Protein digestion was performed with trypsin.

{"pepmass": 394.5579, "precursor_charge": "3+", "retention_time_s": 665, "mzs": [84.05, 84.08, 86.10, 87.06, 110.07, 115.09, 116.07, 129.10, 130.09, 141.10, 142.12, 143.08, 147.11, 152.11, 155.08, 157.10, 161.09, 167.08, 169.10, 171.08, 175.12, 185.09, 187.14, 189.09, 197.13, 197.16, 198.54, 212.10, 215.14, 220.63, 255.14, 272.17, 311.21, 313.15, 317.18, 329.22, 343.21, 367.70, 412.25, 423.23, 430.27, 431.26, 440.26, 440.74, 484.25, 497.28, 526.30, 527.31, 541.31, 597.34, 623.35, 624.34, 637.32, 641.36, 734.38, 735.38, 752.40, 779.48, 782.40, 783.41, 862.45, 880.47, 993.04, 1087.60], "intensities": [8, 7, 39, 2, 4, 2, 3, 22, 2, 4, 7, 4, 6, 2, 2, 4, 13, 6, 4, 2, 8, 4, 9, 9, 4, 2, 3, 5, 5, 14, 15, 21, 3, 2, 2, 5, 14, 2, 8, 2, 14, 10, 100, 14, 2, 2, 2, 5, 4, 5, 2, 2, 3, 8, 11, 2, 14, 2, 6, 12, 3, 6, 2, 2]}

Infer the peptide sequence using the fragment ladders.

Precursor m/z = 394.5579, charge = 3+, neutral mass = 1180.652 Da.

In the y series, reading runs from the C-terminus and begins at water plus a proton (19.018):
y1 175.12: +156.10 = R
y2 272.17: +97.05 = P
y3 343.21: +71.04 = A
y4 440.26: +97.05 = P
y5 541.31: +101.05 = T
y7 752.40: +211.09 = a gap that fits N + P (order open)
Intact peptide (MH+) less the final y ion: 429.26 = residues left unassigned

b ladder (N-terminus first), start = proton (1.007):
b2 189.09: +188.08 = a gap that fits S + T (order open)
b3 317.18: +128.09 = K
b4 430.27: +113.09 = L/I
b6 641.36: +211.09 = a gap that fits N + P (order open)

What the steps support is [188.08 Da]KL[211.09 Da]TPAPR; they leave the rest open. Read L as L or I.

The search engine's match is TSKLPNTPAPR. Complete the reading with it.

188.08: TS, 188.080 by calculation
211.09: PN, 211.096 by calculation
Whole peptide: calculated 1180.656 Da, measured 1180.652.

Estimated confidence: near certain
Peak assignments: 440.26 (y4), 86.10 (immonium L/I), 272.17 (y2), 255.14 (y2-NH3), 430.27 (b4), 220.63 (y4^2+), 752.40 (y7), 343.21 (y3), 161.09 (a2), 734.38 (y7-H2O), 189.09 (b2), 412.25 (b4-H2O), 175.12 (y1), 641.36 (b6), 84.08 (immonium K-NH3), 329.22 (int. SKL), 212.10 (int. PN), 141.10 (int. PA-CO), 541.31 (y5), 169.10 (int. PA), 311.21 (int. SKL-H2O), 735.38 (y7-NH3), 317.18 (b3), 623.35 (b6-H2O), 423.23 (y4-NH3), 87.06 (immonium N), 171.08 (b2-H2O), 313.15 (int. PNT), 624.34 (b6-NH3), 367.70 (y7-H2O^2+)